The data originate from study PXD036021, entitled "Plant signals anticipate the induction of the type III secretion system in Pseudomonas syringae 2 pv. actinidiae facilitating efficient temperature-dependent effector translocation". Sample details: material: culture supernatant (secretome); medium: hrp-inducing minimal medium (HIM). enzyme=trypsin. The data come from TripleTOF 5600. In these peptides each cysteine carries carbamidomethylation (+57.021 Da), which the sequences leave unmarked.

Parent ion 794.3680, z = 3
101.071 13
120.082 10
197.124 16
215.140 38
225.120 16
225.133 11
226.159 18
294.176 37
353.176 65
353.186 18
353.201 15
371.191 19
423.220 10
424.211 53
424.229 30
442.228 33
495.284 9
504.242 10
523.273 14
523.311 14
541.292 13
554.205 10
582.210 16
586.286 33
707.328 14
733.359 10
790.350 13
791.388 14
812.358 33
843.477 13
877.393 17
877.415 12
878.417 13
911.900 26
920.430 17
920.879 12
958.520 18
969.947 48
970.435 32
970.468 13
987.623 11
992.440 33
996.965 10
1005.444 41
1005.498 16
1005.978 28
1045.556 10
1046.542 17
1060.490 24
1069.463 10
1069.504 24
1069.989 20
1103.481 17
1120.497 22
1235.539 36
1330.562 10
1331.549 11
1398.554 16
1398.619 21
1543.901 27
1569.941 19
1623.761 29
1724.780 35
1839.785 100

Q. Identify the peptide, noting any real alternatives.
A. EIQAVDTPKYDEDSGFYEFK (99%)

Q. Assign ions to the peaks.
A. y2 at 294.18, y3 at 423.22, y4 at 586.29, y5 at 733.36, y7 at 877.42, y8 at 992.44, y16^2 at 970.44, y18^2 at 1069.99, b3 at 371.19, b4 at 442.23, b5 at 541.29, y9-H2O at 1103.48, y15-H2O^2 at 911.90, y17-H2O^2 at 996.97, b2-H2O at 225.12, b3-H2O at 353.19, a2 at 215.14, PKYD internal at 504.24, imm Q at 101.07, imm F at 120.08

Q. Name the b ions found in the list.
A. b3, b4 and b5.

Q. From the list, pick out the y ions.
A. y2, y3, y4, y5, y7, y8, y16 and y18.